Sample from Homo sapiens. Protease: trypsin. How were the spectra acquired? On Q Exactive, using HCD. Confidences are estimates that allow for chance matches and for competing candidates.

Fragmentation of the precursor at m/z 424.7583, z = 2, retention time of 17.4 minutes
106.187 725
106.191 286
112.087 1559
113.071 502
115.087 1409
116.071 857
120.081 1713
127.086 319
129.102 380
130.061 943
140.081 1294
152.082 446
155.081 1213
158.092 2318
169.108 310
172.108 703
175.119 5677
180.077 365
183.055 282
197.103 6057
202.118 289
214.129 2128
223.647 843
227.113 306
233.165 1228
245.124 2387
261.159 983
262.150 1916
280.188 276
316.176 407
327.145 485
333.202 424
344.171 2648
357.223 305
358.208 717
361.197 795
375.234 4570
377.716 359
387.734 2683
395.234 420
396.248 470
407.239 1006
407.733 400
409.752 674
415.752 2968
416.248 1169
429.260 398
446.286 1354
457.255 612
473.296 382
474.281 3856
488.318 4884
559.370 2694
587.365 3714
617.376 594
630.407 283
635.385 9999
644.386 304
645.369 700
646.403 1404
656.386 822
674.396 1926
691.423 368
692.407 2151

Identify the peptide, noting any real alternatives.
GRFIISR, high

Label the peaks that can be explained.
- y1 +R, 175.119
- y2 +S, 262.150
- y3 +I, 375.234
- y4 +I, 488.318
- y5 +F, 635.385
- y6²⁺ +R, 396.248
- b2 +GR, 214.129
- b3 +F, 361.197
- b4 +I, 474.281
- b5 +I, 587.365
- b6 +S, 674.396
- y1-NH3, 158.092
- y2-NH3, 245.124
- y3-H2O, 357.223
- y3-NH3, 358.208
- y5-H2O, 617.376
- y6-NH3²⁺, 387.734
- b2-NH3, 197.103
- b3-NH3, 344.171
- b4-NH3, 457.255
- b6-H2O, 656.386
- a3, 333.202
- a4, 446.286
- a5, 559.370
- a6, 646.403
- prec-H2O²⁺, 415.752
- prec-NH3²⁺, 416.248
- internal-FI-CO, 233.165
- internal-FI, 261.159
- R-NH3 immonium, 112.087
- F immonium, 120.081